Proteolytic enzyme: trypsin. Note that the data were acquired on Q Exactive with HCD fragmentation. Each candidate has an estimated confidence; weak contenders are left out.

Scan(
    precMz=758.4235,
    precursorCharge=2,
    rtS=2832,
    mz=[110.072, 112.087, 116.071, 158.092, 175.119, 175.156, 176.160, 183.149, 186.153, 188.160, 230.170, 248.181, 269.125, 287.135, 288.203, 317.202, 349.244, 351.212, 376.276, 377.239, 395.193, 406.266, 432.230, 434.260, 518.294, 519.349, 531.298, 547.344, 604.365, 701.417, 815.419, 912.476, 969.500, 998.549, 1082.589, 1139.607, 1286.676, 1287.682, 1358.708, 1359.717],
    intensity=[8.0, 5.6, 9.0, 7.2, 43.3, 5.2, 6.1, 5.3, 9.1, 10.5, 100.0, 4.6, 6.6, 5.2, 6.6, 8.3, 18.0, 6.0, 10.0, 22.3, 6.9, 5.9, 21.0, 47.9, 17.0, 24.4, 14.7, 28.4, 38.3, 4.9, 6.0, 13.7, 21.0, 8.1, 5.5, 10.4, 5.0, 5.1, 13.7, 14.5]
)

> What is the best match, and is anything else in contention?
[+229.1629]-FGIGPPAETIQ[+0.9840]R
Probability: 99%
Next best: none close

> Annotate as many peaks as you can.
- intact tag, 230.170
- b2, 434.260
- y1, 175.119
- b4, 604.365
- b3, 547.344
- a3, 519.349
- b1, 377.239
- y9, 969.500
- a1, 349.244
- y4, 518.294
- y8, 912.476
- y11, 1139.607
- b8, 998.549
- y1-NH3, 158.092
- internal PPAE, 395.193
- y7, 815.419
- a2, 406.266
- imm R-NH3, 112.087
- y10, 1082.589
- y2-NH3, 287.135
- b5, 701.417

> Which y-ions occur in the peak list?
y1, y4, y7, y8, y9, y10 and y11.

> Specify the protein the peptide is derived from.
Titin (Ttn, A2ASS6), residues 17780 to 17791.

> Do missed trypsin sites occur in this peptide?
None present.

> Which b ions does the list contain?
b1, b2, b3, b4, b5 and b8.